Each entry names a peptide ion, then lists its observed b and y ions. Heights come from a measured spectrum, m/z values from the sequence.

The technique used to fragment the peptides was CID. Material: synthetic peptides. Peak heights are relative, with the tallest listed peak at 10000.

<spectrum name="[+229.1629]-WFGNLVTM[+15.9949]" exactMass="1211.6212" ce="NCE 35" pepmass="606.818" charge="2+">
<productMz>267.101 366.169 416.250 479.253 563.318 593.296 650.318 734.382 797.386 847.466 946.535 1047.583</productMz>
<y>5400 900 400 400 700 100 200 400 400 1600 10000 3000</y>
<label>"y2" "y3" "b1" "y4" "b2" "y5" "y6" "b4" "y7" "b5" "b6" "b7"</label>
</spectrum>

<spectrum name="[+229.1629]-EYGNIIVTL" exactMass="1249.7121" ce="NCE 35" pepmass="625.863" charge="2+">
<productMz>233.150 332.218 359.213 445.302 522.276 579.298 693.341 806.425 892.514 919.509 1018.577 1119.625</productMz>
<y>3405 1490 213 1277 213 213 426 2340 426 5106 10000 213</y>
<label>"y2" "y3" "b1" "y4" "b2" "b3" "b4" "b5" "y8" "b6" "b7" "b8"</label>
</spectrum>

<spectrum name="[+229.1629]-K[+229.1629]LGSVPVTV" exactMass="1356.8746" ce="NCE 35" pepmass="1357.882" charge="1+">
<productMz>587.428 700.512 757.534 844.566 943.634 1040.687 1139.755 1240.803</productMz>
<y>1700 1100 900 4299 10000 200 2300 1400</y>
<label>"b1" "b2" "b3" "b4" "b5" "b6" "b7" "b8"</label>
</spectrum>